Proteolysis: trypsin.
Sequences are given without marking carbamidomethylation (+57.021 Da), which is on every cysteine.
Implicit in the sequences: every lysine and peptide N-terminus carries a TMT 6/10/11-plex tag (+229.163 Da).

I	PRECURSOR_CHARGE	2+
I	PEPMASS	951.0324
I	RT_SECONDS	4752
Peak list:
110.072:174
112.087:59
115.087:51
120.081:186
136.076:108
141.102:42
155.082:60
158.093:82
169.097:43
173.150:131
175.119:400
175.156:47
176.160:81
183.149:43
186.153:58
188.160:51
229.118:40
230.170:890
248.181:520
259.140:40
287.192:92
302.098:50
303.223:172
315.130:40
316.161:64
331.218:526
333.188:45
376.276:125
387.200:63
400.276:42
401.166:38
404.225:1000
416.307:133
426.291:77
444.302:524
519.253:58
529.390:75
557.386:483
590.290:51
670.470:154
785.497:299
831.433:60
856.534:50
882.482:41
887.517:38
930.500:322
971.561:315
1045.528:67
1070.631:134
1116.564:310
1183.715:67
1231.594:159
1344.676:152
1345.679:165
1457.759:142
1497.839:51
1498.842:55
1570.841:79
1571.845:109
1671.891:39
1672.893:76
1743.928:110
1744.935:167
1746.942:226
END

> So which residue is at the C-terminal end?
That is arginine (R).

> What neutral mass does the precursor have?
It is 1900.050 Da, since (m/z − 1.00728) × 2 gives that value.

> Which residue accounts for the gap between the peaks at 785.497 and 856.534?
Observed difference: 71.037. Matching residue: alanine (A). Residue mass: 71.037.

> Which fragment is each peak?
175.12: y1 +R
333.19: y3 +GT
404.23: y4 +A
519.25: y5 +D
590.29: y6 +A
831.43: y8 +LQ
930.50: y9 +V
1045.53: y10 +D
1116.56: y11 +A
1231.59: y12 +D
1344.68: y13 +I
1457.76: y14 +L
1570.84: y15 +L
331.22: b1 +T
444.30: b2 +L
557.39: b3 +L
670.47: b4 +I
785.50: b5 +D
856.53: b6 +A
971.56: b7 +D
1070.63: b8 +V
1183.72: b9 +L
1497.84: b12 +QAD
158.09: y1-NH3
259.14: y2-NH3
316.16: y3-NH3
387.20: y4-NH3
426.29: b2-H2O
303.22: a1
416.31: a2
529.39: a3
229.12: int(ID)
302.10: int(DAD)
315.13: int(QAD)
401.17: int(DADV)
112.09: R-NH3 immonium
230.17: tag ion
1345.68: y13 iso1
1498.84: b12 iso1
1571.85: y15 iso1

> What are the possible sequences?
TLLIDADVLQADAGTR
Estimated confidence: 99%
Alternatives: n/a

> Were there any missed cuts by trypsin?
None were missed.

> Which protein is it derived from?
Ribonuclease PH (rph, Q31PB6), residues 112 to 127.